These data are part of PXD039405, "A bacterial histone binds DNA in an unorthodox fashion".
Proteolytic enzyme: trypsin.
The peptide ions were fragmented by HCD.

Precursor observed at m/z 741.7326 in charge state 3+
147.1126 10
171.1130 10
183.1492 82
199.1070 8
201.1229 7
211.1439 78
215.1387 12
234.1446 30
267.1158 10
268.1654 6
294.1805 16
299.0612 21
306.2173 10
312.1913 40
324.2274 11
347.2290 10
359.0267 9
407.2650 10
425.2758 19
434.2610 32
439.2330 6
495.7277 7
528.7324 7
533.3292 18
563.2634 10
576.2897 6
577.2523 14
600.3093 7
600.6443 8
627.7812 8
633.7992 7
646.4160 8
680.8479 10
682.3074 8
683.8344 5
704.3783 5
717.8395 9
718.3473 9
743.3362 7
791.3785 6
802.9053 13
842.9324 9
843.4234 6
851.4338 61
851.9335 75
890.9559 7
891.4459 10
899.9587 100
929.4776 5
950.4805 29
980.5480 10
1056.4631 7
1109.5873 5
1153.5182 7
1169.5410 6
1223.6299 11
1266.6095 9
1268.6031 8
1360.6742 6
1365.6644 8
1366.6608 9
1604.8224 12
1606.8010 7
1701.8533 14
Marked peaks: 147.1126 (y1 +K) | 234.1446 (y2 +S) | 347.2290 (y3 +L) | 434.2610 (y4 +S) | 533.3292 (y5 +V) | 646.4160 (y6 +I) | 980.5480 (y9 +GNY) | 1109.5873 (y10 +E) | 1223.6299 (y11 +N) | 1360.6742 (y12 +H) | 680.8479 (y12^2) | 1604.8224 (y14 +PF) | 802.9053 (y14^2) | 1701.8533 (y15 +P) | 851.4338 (y15^2) | 899.9587 (y16^2 +P) | 950.4805 (y17^2 +T) | 211.1439 (b2 +LP) | 324.2274 (b3 +I) | 425.2758 (b4 +T) | 890.9559 (y16-H2O^2) | 891.4459 (y16-NH3^2) | 306.2173 (b3-H2O) | 407.2650 (b4-H2O) | 183.1492 (a2) | 171.1130 (internal TP-CO) | 199.1070 (internal TP) | 201.1229 (internal SL) | 215.1387 (internal IT) | 294.1805 (internal PIT-H2O) | 312.1913 (internal PIT) | 439.2330 (internal PPPF) | 576.2897 (internal PPPFH) | 851.9335 (y15^2 13C)
First choice: LPITPPPFHNEGNYIVSLSK (99%)
Modified residues: none
Formula: C104H159N25O29
Monoisotopic mass: 2222.1736 Da
Matched intensity: 76%
Cleavages seen: 15 of 19
Stretches of unproven order: L1-P2, P7-F8, G12-Y14